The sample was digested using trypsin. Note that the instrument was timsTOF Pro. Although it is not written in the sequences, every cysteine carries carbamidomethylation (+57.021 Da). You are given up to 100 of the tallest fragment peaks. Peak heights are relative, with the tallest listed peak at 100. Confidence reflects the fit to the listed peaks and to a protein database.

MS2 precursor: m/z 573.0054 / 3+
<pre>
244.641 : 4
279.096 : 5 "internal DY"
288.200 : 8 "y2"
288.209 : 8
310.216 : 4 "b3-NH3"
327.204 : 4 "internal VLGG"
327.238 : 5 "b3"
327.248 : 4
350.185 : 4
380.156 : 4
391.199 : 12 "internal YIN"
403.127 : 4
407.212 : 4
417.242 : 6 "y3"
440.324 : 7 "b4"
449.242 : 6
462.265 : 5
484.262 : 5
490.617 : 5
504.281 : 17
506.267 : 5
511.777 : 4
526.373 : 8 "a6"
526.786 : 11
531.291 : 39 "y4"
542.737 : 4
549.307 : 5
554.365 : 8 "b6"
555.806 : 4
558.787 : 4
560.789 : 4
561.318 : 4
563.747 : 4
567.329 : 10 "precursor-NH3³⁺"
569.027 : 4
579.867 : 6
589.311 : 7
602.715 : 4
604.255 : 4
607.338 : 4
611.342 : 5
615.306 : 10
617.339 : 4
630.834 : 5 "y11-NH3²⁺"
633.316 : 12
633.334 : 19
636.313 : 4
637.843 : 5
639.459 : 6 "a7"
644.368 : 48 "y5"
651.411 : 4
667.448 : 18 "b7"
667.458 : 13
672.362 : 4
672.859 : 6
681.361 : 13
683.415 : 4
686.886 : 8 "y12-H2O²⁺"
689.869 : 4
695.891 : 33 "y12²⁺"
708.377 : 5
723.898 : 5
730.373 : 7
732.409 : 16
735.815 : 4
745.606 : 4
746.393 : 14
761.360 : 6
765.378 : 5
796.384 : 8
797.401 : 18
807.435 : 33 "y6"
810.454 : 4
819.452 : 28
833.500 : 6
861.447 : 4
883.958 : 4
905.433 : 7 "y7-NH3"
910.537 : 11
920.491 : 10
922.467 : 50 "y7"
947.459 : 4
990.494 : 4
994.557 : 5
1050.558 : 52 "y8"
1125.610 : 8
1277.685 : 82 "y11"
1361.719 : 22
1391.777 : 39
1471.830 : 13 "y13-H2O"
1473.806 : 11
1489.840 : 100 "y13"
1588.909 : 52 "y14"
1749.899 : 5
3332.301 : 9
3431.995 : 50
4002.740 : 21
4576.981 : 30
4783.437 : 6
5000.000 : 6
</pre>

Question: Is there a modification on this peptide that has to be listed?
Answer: No, none to report.

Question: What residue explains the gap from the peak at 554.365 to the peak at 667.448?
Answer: The distance between the peaks is 113.083, which fits the residue mass of leucine or isoleucine (L/I), 113.084.

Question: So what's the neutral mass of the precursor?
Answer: Result 1715.994 Da; calc: (m/z − 1.00728) × 3.

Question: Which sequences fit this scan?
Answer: KVVLGGIKDYINEIR
Confidence: very high, 99%